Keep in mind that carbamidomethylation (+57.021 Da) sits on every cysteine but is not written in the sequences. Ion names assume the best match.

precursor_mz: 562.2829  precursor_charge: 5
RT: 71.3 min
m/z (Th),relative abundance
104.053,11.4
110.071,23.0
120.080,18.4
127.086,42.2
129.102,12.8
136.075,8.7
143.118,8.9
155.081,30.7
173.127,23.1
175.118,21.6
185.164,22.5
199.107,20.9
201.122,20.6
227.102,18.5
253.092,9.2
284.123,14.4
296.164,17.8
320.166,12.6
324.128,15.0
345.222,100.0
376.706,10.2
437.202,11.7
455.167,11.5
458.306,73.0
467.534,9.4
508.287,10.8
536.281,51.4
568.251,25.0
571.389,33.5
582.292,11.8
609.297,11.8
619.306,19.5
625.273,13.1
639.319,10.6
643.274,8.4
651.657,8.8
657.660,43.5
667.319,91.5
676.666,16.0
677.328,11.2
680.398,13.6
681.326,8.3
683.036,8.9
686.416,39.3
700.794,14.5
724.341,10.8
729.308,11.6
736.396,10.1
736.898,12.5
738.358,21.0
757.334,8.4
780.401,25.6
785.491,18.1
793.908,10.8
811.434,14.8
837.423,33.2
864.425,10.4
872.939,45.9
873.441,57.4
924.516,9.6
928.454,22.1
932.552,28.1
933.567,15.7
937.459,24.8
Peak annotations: y1 at 175.118 | y3 at 345.222 | y4 at 458.306 | y5 at 571.389 | y6 at 686.416 | y7 at 785.491 | y8 at 932.552 | y12²⁺ at 736.396 | y13²⁺ at 793.908 | y15²⁺ at 872.939 | y15³⁺ at 582.292 | y16²⁺ at 937.459 | y17³⁺ at 657.660 | y18³⁺ at 676.666 | b5 at 536.281 | b6 at 667.319 | b7 at 780.401 | b8 at 837.423 | y15-NH3²⁺ at 864.425 | y16-H2O²⁺ at 928.454 | a2 at 185.164 | a5 at 508.287 | internal GP-CO at 127.086 | internal GP at 155.081 | internal PE-CO at 199.107 | internal PE at 227.102 | internal DH at 253.092 | internal GPE at 284.123 | internal DHA at 324.128 | internal DHAM at 455.167 | imm. M at 104.053 | imm. H at 110.071 | imm. F at 120.080 | y12²⁺ isotope at 736.898 | y15²⁺ isotope at 873.441
Assignment: VLDHAMIGPEGTDNCHKFVDILGLR
Probability: 99%
Modified residues: only the fixed ones
Cleavages seen: 15 of 24
Protein match: Beta-catenin-like protein 1 (CTNNBL1, Q8WYA6)
Location: 356-380
Protein's organism: Homo sapiens
Measured neutral mass: 2806.378 Da
Order taken from the database: V1-A5, G11-T12, N14-K17, G23-L24

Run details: The sample under study is from Homo sapiens. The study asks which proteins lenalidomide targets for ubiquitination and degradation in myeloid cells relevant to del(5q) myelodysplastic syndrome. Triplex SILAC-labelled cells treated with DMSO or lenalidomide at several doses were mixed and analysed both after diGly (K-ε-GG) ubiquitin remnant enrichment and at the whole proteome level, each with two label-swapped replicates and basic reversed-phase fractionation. Conditions of this sample: extract: whole proteome; method: triplex SILAC (light/medium/heavy), basic reversed-phase fractionation, Q Exactive; silac mix: light lenalidomide 1 uM, medium lenalidomide 10 uM, heavy DMSO; fraction: 22. The protease here was trypsin. The peptide ions were fragmented by HCD.